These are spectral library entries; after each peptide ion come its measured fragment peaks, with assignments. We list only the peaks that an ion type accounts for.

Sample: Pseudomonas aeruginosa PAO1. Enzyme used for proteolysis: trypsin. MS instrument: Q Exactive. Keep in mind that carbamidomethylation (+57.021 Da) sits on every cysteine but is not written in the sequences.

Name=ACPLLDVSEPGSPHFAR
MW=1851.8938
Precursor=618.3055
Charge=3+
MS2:
(175.119,4) [y1]
(183.149,36) [int. PL-CO]
(187.107,7) [int. VS]
(204.080,15) [a2]
(211.144,34) [int. PL]
(215.102,5) [int. DV]
(229.118,4) [int. LD]
(232.075,26) [b2]
(246.156,4) [y2]
(314.171,8) [y5^2+]
(324.228,11) [int. PLL]
(342.201,4) [int. LLD]
(393.225,4) [y3]
(425.716,5) [y8-H2O^2+]
(434.724,35) [y8^2+]
(439.255,32) [int. PLLD]
(442.212,4) [b4]
(490.241,6) [y9-H2O^2+]
(538.324,8) [int. PLLDV]
(541.283,10) [y15^3+]
(592.294,4) [y11^2+]
(627.336,24) [y5]
(649.809,4) [y12^2+]
(706.354,5) [y13^2+]
(714.368,4) [y6]
(771.389,9) [y7]
(811.420,11) [y15^2+]
(868.442,100) [y8]
(997.483,12) [y9]
(1084.516,36) [y10]
(1183.585,10) [y11]
(1298.614,15) [y12]
(1411.696,8) [y13]
Confidence: 99%

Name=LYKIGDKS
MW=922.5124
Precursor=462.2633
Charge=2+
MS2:
(84.081,17) [imm(K-NH3)]
(86.097,100) [imm(L/I)]
(106.050,8) [y1]
(136.076,60) [imm(Y)]
(234.145,10) [y2]
(249.159,66) [a2]
(277.154,9) [b2]
(315.676,5) [y6-NH3^2+]
(324.190,13) [y6^2+]
(405.720,14) [y7^2+]
(406.190,17) [y4]
(414.235,15) [int. KIGD]
(519.277,26) [y5]
(647.372,37) [y6]
Confidence: 99%